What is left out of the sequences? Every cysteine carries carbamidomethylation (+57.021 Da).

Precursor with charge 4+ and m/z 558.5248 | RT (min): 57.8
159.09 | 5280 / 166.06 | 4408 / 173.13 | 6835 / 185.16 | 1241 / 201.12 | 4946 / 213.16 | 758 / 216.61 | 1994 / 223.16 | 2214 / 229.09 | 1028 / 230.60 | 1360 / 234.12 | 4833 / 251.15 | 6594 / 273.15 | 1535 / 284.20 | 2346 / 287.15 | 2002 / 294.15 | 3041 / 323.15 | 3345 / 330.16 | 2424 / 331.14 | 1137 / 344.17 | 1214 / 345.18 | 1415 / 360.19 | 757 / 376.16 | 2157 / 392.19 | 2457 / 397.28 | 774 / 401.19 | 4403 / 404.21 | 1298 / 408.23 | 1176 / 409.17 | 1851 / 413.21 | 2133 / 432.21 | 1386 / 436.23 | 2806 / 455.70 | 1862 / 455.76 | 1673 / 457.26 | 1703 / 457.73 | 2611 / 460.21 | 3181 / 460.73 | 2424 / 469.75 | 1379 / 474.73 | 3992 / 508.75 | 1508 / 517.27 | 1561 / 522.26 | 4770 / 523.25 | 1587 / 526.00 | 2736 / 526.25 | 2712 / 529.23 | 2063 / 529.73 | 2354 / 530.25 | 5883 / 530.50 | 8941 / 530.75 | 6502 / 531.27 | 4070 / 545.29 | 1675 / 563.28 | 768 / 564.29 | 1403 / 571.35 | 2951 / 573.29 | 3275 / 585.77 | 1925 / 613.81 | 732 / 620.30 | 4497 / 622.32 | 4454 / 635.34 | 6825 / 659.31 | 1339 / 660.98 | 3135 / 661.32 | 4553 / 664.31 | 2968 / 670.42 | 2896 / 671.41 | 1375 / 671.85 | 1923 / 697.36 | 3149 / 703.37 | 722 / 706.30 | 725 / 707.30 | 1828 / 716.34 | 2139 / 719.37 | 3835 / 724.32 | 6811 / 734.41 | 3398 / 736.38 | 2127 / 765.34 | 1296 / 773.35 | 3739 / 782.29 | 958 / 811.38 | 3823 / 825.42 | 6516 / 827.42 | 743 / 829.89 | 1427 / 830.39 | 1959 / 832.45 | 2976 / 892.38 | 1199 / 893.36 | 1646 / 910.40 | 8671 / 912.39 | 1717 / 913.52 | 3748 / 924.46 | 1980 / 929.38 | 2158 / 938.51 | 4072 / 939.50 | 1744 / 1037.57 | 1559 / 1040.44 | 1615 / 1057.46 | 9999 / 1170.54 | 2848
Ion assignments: y4 564.29, y5 724.32, y6 910.40, y6++ 455.70, y7 1057.46, y7++ 529.23, y8 1170.54, y8++ 585.77, y9++ 659.31, y10++ 716.34, y11++ 773.35, y12++ 829.89, y16+++ 660.98, y17++++ 530.25, b2 251.15, b5 436.23, b6 573.29, b6++ 287.15, b9++ 457.73, b10++ 531.27, y5-H2O 706.30, y5-NH3 707.30, y6-H2O 892.38, y6-NH3 893.36, y7-NH3 1040.44, b8-NH3++ 392.19, b10-H2O++ 522.26, a2 223.16, a5 408.23, a6 545.29, int HGGA 323.15, int NNF 376.16, immonium W 159.09, y16+++ isotope 661.32, y12++ isotope 830.39
Peptide candidates:
1. IHGGAHLNNFLFWCRTCK, very strong, 99%
Chemical formula: C100H147N31O24S2; Calculated mass: 2230.0677 Da; Mass error: +1.1 ppm; Explained intensity: 39%; Backbone bonds with an ion: 12 of 17; From protein: E3 SUMO-protein ligase ZNF451 (ZNF451, Q9Y4E5); Species: Homo sapiens; Residues whose order the peaks leave open: G3-A5, R15-K18

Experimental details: Species of origin: Homo sapiens. Experimental condition: strain: U2OS; treatment: hydroxyurea; time: 2 h; extract: His10-SUMO-2 conjugate purification (denaturing). The proteins were cleaved with trypsin. How were the ions fragmented? By HCD.